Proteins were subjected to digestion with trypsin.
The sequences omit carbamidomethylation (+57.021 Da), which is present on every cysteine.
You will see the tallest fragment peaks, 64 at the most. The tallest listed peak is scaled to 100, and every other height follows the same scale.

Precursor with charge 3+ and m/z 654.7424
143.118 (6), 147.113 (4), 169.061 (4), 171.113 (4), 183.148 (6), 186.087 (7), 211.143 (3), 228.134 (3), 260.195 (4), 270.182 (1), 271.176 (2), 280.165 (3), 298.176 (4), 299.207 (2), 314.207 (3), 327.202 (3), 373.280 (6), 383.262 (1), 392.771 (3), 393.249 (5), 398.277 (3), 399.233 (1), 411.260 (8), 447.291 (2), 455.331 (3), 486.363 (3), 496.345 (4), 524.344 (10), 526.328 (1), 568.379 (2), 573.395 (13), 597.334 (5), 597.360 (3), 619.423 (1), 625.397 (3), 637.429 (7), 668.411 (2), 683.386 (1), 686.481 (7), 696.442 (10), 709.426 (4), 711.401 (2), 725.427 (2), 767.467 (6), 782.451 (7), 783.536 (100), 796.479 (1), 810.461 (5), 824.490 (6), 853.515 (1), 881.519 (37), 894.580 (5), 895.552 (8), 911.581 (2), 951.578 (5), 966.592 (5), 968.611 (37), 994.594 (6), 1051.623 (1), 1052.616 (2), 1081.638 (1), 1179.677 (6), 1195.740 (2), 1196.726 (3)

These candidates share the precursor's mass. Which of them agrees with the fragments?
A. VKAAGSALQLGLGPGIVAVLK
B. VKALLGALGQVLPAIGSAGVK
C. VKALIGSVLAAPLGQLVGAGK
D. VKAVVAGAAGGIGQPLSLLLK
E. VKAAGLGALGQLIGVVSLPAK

Option D.

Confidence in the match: very strong
Marked peaks: y1 at 147.113 | y2 at 260.195 | y3 at 373.280 | y4 at 486.363 | y5 at 573.395 | y6 at 686.481 | y7 at 783.536 | y8 at 911.581 | y9 at 968.611 | y12 at 1195.740 | b3 at 299.207 | b4 at 398.277 | b6 at 568.379 | b7 at 625.397 | b8 at 696.442 | b9 at 767.467 | b10 at 824.490 | b11 at 881.519 | b12 at 994.594 | b13 at 1051.623 | b14 at 1179.677 | y7-H2O²⁺ at 383.262 | y8-NH3 at 894.580 | y8-H2O²⁺ at 447.291 | y9-NH3 at 951.578 | b2-NH3 at 211.143 | int. AV-CO at 143.118 | int. AV at 171.113 | int. GQ at 186.087 | int. VAG at 228.134 | int. AVV at 270.182 | int. PLS-H2O at 280.165 | int. PLS at 298.176 | int. LSL at 314.207 | int. VVAG at 327.202 | int. PLSL at 411.260 | int. PLSLL at 524.344 | int. PLSLLL at 637.429